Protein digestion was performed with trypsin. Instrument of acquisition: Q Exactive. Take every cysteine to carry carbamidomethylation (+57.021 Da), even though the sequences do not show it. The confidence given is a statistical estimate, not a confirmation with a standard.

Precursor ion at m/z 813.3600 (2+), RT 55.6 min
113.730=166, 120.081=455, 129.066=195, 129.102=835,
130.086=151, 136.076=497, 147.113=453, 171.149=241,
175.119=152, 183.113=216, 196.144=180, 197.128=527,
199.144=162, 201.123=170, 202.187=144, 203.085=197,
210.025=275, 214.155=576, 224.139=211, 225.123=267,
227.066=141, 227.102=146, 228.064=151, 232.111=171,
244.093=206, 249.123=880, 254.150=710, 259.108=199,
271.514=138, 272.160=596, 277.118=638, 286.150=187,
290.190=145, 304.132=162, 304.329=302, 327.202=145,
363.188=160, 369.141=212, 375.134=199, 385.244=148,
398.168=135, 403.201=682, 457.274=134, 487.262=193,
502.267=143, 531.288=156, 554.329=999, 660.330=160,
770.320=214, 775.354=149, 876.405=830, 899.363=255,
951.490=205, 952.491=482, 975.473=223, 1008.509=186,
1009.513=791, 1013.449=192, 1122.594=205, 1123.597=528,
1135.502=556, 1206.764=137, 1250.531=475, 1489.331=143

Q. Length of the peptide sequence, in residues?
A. Residue count: 13.

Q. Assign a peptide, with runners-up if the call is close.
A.
1. EFVDCVTDEEVQR | 99%

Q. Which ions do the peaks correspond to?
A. imm(F) at 120.08; y1 at 175.12; a2 at 249.12; b2-18 at 259.11; b2 at 277.12; y2-17 at 286.15; VDC internal at 375.13; y4 at 531.29; y5 at 660.33; y6 at 775.35; y7 at 876.41; y8 at 975.47; y9 at 1135.50; y10 at 1250.53